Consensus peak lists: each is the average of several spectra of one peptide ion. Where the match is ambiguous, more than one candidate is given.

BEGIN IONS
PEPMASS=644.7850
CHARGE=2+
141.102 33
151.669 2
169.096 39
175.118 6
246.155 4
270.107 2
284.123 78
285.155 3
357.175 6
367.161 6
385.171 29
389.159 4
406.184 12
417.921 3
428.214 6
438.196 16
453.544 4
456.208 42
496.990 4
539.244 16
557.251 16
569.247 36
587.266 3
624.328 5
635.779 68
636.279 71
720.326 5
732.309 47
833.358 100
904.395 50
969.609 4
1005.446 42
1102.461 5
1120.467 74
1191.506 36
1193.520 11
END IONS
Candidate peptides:
  PADTATYYC[+57.0215]AR (99%)
Molecular formula: C55H81N15O19S | Explained intensity: 95% | Cleavages seen: 10 of 10 | Order taken from the database: none
Labelled peaks:
mz,ion
141.102,a2+
169.096,b2+
175.118,y1+
246.155,y2+
284.123,b3+
357.175,a4+
367.161,b4-H2O+
385.171,b4+
389.159,y3-NH3+
406.184,y3+
428.214,a5+
438.196,b5-H2O+
456.208,b5+
539.244,b6-H2O+
557.251,b6+
569.247,y4+
635.779,prec-H2O++
636.279,prec-H2O++ isotope
732.309,y5+
833.358,y6+
904.395,y7+
1005.446,y8+
1102.461,y9-H2O+
1120.467,y9+
1191.506,y10+

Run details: Fragmentation used: HCD.